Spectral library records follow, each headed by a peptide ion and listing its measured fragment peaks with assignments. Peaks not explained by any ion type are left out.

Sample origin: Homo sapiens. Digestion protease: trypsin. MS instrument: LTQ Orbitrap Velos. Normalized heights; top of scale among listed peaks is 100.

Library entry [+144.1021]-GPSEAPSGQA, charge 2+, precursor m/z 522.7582
101.071 2 immonium Q
141.102 2 internal-AP-CO
145.061 3 internal-SG
157.097 12 internal-PS-CO
167.081 10 internal-PS-H2O
169.097 1 internal-AP
174.135 3 a1
185.092 18 internal-PS
186.087 12 internal-GQ
200.103 15 y2-H2O
201.087 34 y2-NH3
202.131 9 b1
218.113 3 y2
224.103 9 internal-PSG-H2O
242.113 4 internal-PSG
258.108 11 y3-NH3
273.120 3 internal-SGQ
288.119 3 internal-SEA
296.124 2 internal-PSE-H2O
314.135 5 internal-PSE
345.140 2 y4-NH3
358.221 5 a3
368.206 13 b3-H2O
370.172 6 internal-PSGQ
385.172 7 internal-PSEA
386.216 15 b3
442.192 2 y5-NH3
459.219 3 y5
487.264 17 a4
497.248 17 b4-H2O
515.258 100 b4
558.300 11 a5
568.285 9 b5-H2O
586.296 90 b5
683.350 2 b6
742.385 1 a7
752.371 3 b7-H2O
770.382 3 b7
Confidence: firm

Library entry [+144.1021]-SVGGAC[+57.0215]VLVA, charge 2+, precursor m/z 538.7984
133.043 22 immonium C(cam)
185.165 12 internal-VL-CO
189.123 20 y2
204.147 2 a1
213.160 5 internal-VL
232.110 2 internal-C[+57.0215]V-CO
232.141 11 b1
260.106 1 internal-C[+57.0215]V
303.215 4 a2
313.198 2 b2-H2O
331.210 13 b2
388.231 12 b3
445.253 41 b4
488.295 18 a5
516.289 86 b5
648.325 46 a6
676.320 100 b6
747.393 15 a7
775.387 19 b7
Confidence: firm

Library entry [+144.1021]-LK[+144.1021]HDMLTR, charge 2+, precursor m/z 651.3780
110.070 13 immonium H
112.086 6 immonium R-NH3
145.107 29 cleaved tag
158.091 12 y1-NH3
175.118 59 y1
217.136 5 internal-ML-CO
230.198 4 a1
245.130 3 internal-ML
253.092 10 internal-HD
258.192 6 b1
259.138 15 y2-NH3
276.165 8 y2
372.222 3 y3-NH3
382.266 4 internal-K[+144.1021]H-CO
384.132 7 internal-HDM
389.249 5 y3
391.740 100 b4++
410.261 5 internal-K[+144.1021]H
457.260 20 b5++
497.213 4 internal-HDML
502.392 6 a2
503.259 4 y4-NH3
513.802 4 b6++
520.288 75 y4
522.788 6 y7++
525.287 10 internal-K[+144.1021]HD
530.389 12 b2
618.288 3 y5-NH3
635.313 15 y5
667.442 4 b3
755.349 4 y6-NH3
772.373 20 y6
782.472 29 b4
913.510 5 b5
1044.573 5 y7
Confidence: firm

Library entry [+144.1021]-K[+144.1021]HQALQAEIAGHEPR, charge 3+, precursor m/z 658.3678
110.071 14 immonium H
145.108 8 cleaved tag
175.119 13 y1
255.146 6 y2-NH3
266.125 6 internal-HQ
269.641 7 y4++
272.173 90 y2
277.687 5 b2++
298.152 6 y5++
324.131 5 internal-GHE
333.671 8 y6++
341.717 56 b3++
377.235 95 b4++
395.168 7 internal-AGHE
401.216 6 y3
417.307 6 b1
433.778 54 b5++
497.807 100 b6++
524.814 5 b7-NH3++
533.325 50 b7++
538.275 11 y4
554.367 13 b2
589.335 10 b8-NH3++
595.297 48 y5
597.847 70 b8++
652.699 8 prec-NH3+++
654.386 8 b9++
666.334 76 y6
682.428 12 b3
753.463 18 b4
779.417 43 y7
851.470 4 b13++
866.546 15 b5
908.461 23 y8
979.498 23 y9
1090.536 5 y10-NH3
1107.557 10 y10
1194.683 5 b8
1220.641 6 y11
1291.677 5 y12
Confidence: firm

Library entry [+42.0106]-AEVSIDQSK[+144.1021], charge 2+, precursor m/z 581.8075
102.055 49 immonium E
243.098 100 b2
291.216 79 y1
314.172 14 a3
342.167 19 b3
360.235 14 y2-H2O
378.247 63 y2
411.186 29 b4-H2O
488.293 20 y3-H2O
489.279 66 y3-NH3
506.306 30 y3
621.333 49 y4
734.416 17 y5
821.449 22 y6
Confidence: firm

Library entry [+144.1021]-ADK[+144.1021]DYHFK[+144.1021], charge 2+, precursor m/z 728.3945
110.070 17 immonium H
120.080 3 immonium F
145.107 31 cleaved tag
188.150 6 a1
216.144 6 b1
257.139 4 internal-HF-CO
273.133 4 internal-YH-CO
274.186 2 y1-NH3
285.133 5 internal-HF
291.213 100 y1
301.127 12 internal-YH
331.171 16 b2
359.700 14 b4++
388.228 26 internal-DK[+144.1021]
416.153 4 internal-DYH
438.281 100 y2
441.228 3 b5++
448.193 5 internal-YHF
503.254 6 internal-DK[+144.1021]D
509.759 3 b6++
551.292 7 internal-K[+144.1021]DY
563.314 13 y6++
574.291 10 b7-H2O++
575.335 19 y3
603.366 14 b3
666.320 3 internal-DK[+144.1021]DY
688.347 6 internal-K[+144.1021]DYH
718.392 77 b4
738.402 20 y4
853.455 15 a5
881.453 15 b5
990.518 7 a6
1018.513 3 b6
Confidence: good